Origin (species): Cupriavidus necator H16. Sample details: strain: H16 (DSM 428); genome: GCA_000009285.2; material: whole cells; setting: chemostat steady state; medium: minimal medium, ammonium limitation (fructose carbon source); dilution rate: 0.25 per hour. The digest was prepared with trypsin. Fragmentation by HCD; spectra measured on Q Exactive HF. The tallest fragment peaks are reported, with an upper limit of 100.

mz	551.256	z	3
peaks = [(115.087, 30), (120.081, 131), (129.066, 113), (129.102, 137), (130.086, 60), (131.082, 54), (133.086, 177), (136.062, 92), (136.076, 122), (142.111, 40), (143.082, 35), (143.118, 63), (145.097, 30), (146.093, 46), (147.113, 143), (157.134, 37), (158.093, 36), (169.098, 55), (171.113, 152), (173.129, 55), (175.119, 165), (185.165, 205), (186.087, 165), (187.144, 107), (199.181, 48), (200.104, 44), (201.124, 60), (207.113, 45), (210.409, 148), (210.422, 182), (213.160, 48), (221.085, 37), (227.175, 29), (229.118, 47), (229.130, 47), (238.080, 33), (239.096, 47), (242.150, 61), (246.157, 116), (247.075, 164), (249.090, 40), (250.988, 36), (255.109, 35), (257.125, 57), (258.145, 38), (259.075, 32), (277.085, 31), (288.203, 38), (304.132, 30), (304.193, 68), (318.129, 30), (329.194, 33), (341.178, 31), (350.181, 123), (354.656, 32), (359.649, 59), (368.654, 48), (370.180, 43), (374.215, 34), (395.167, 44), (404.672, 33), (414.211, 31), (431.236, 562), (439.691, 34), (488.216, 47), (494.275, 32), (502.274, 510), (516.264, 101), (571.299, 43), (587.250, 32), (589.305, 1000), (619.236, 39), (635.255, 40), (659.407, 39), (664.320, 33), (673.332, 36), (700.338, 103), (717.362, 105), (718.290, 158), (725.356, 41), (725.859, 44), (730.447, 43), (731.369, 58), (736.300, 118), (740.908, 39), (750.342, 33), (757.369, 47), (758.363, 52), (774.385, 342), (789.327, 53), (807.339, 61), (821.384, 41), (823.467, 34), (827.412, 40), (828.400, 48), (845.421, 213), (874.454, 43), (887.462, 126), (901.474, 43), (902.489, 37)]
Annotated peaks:
int AA-CO: 115.087
int AG: 129.066
int AA: 143.082
y1-NH3: 158.093
y1: 175.119
int GQ: 186.087
int QA: 200.104
int DL-CO: 201.124
int DL: 229.118
y2-NH3: 229.130
int LQ: 242.150
y2: 246.157
b2: 247.075
int M[+15.9949]T: 249.090
int AGQ: 257.125
y7-H2O++: 350.181
y3: 374.215
y4-NH3: 414.211
y4: 431.236
b4: 488.216
y5: 502.274
y6-H2O: 571.299
y6: 589.305
b5: 635.255
y7-NH3: 700.338
y7: 717.362
b6-H2O: 718.290
b6: 736.300
y8: 774.385
b7-H2O: 789.327
b7: 807.339
y9-H2O: 827.412
y9-NH3: 828.400
y9: 845.421
Peptide call: MDLQM[+15.9949]TAAGQSAGQAR
Probability correct: 99%
Monoisotopic mass: 1650.7454 Da; Bonds covered: 13 of 15; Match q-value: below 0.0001; Source protein: Membrane protein (H16_A0993, Q0KCY5); Position in protein: 164-179; Measured neutral mass: 1650.746 Da